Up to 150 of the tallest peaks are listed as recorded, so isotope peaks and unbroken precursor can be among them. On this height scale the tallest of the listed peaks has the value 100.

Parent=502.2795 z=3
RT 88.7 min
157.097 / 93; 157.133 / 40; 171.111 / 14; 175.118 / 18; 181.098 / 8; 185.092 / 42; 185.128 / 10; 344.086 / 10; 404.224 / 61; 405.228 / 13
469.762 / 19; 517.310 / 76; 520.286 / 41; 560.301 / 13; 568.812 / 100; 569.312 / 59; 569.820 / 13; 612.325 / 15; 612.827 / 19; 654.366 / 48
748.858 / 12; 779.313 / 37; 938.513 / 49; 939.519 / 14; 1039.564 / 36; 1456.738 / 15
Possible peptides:
#1 LAPSPTGNLHIGTAR, weak
#2 IAPSPTGNLHIGTAR, weak
Annotation under the best match: 568.81 y11++, 157.10 int(PS-CO), 517.31 y5, 404.22 y4, 569.31 y11++ 13C, 938.51 y9, 654.37 y6, 185.09 int(PS), 520.29 y10++, 157.13 a2, 1039.56 y10, 612.83 y12++ 13C, 469.76 y9++, 175.12 y1, 612.33 y12++, 171.11 int(IG), 939.52 y9 13C, 569.82 y11++ 13C2, 560.30 y11-NH3++, 405.23 y4 13C, 185.13 b2

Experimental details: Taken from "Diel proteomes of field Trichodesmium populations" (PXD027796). Sample details: organism: Trichodesmium; material: colonies of mixed morphology; setting: open ocean surface, subtropical Atlantic; extract: SDS protein extract, tryptic digest. The digestion used trypsin. For these measurements the instrument was Q Exactive HF.